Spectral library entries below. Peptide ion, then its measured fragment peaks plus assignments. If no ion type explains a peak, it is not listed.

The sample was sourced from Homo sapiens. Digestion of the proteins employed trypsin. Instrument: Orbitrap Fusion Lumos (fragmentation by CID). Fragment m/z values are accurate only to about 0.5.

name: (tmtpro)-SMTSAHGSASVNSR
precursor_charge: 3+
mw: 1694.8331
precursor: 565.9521
mzs: [392.3, 457.9, 460.3, 488.9, 493.4, 523.4, 532.2, 536.8, 558.9, 560.1, 562.3, 611.4, 624.4, 633.3, 634.3, 693.3, 711.4, 712.3, 720.3, 721.3, 759.4, 761.5, 764.4, 765.3, 777.4, 778.3, 782.4, 783.4, 914.4, 915.4]
intensities: [3, 56, 50, 39, 5, 18, 20, 3, 11, 83, 9, 4, 6, 19, 4, 9, 12, 3, 29, 8, 8, 7, 12, 4, 100, 29, 74, 18, 11, 4]
label: ["b1", "y9^2", "b6^2", "b7^2", "y10^2", "b8-18^2 or b2", "b8^2", "y11^2", "b9-18^2", "prec-18^3", "y5", "b10^2", "b3", "y6", "y6+i", "b4-18", "b4", "b4+i", "y7", "y7+i", "y8-18", "b13^2", "b5-18", "b5-18+i", "y8", "y8+i", "b5", "b5+i", "y9", "y9+i"]
P(correct): 0.99

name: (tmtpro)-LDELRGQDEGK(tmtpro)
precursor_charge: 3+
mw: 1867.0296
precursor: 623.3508
mzs: [451.3, 466.5, 508.4, 509.3, 533.3, 534.3, 547.4, 604.1, 616.5, 637.4, 638.4, 662.4, 663.3, 668.5, 681.0, 775.5, 937.5]
intensities: [15, 12, 24, 7, 33, 13, 7, 100, 78, 40, 12, 35, 18, 48, 16, 6, 7]
label: ["y1", "b5^2", "y2", "y2+i", "b2", "b2+i", "y7^2", "y8^2", "b8^2", "y3", "y3+i", "b3", "b3+i", "y9^2", "b9^2", "b4", "y6"]
P(correct): 0.99

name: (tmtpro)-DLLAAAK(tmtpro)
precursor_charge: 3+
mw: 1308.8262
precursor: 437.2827
mzs: [261.8, 297.3, 332.8, 359.3, 394.8, 430.3, 451.3, 452.3, 522.4, 523.3, 593.3, 646.4, 647.4, 717.4, 718.3, 788.4]
intensities: [3, 14, 6, 14, 70, 100, 54, 5, 26, 3, 3, 4, 1, 9, 2, 2]
label: ["y2^2", "y3^2", "y4^2", "b4^2", "b5^2", "b6^2", "y1", "y1+i", "y2", "y2+i", "y3", "b3", "b3+i", "b4", "b4+i", "b5"]
P(correct): 0.95
Also possible: (tmtpro)-DIIAAAK(tmtpro) (confidence 0.05)